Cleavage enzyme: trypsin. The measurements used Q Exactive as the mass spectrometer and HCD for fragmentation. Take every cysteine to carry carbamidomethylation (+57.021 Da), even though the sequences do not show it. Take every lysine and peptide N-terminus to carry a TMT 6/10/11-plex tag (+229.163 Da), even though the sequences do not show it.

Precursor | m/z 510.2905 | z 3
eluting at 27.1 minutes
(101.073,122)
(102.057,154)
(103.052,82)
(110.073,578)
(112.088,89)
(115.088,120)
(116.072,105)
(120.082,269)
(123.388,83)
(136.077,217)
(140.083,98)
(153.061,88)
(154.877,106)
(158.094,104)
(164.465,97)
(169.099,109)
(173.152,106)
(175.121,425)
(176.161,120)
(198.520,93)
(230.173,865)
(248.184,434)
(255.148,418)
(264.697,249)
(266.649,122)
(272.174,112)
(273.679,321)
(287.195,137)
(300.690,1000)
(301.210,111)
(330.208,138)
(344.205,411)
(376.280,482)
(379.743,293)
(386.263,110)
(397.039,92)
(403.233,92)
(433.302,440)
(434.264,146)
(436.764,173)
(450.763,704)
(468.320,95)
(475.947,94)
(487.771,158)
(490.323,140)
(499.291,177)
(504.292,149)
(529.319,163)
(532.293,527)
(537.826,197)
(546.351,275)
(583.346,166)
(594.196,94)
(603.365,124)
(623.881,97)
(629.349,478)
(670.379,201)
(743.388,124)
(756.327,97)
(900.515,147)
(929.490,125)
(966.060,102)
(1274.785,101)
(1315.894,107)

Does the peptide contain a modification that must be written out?
No, nothing to report.

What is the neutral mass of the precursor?
From (m/z − 1.00728) × 3 we get 1527.850 Da.

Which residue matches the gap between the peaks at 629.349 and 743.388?
The gap is 114.039, which matches asparagine (N), residue mass 114.043.

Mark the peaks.
y_1 +R: 175.121
y_2 +P: 272.174
y_4 +PY: 532.293
y_4++: 266.649
y_5 +P: 629.349
y_6 +N: 743.388
y_8 +SV: 929.490
b_3++ +RVD: 300.690
b_4++ +S: 344.205
b_6 +VN: 900.515
b_6++: 450.763
b_7++ +P: 499.291
y_1-NH3: 158.094
y_2-NH3: 255.148
b_2-NH3: 468.320
b_3-NH3: 583.346
b_4-NH3: 670.379
p-H2O+++: 504.292
imm. R-NH3: 112.088
imm. Y: 136.077
cleaved tag: 230.173

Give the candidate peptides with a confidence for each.
1. RVDSVNPPYPR: 0.99

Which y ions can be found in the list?
y1, y2, y4, y5, y6 and y8.

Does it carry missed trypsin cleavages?
Missed sites: 1, after R1.